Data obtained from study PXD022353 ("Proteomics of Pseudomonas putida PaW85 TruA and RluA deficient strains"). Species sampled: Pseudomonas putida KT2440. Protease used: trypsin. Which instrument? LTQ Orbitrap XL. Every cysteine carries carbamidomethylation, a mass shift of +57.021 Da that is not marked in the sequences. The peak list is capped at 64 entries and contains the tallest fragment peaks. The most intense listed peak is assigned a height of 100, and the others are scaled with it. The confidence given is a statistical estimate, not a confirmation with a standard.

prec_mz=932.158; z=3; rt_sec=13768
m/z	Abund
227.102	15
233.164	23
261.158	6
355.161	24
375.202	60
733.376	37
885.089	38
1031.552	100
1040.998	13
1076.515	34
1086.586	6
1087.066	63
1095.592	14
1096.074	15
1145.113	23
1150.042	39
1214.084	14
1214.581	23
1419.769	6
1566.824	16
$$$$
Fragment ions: 233.164 -> a2; 261.158 -> b2; 375.202 -> b3; 733.376 -> b6; 1031.552 -> y18^2; 1086.586 -> y19-H2O^2; 1087.066 -> y19-NH3^2; 1095.592 -> y19^2; 1145.113 -> y20^2; 1419.769 -> y12; 1566.824 -> y13
Rank 1: LFNMVQPDLAVFGEKDYQQLAVIR
How sure: 90%
Modifications: none
Theoretical neutral mass: 2793.4524 Da
Intensity explained: 62%
Cleavages seen: 7 of 23
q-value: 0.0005
Organism: Pseudomonas putida
Neutral mass: 2793.452 Da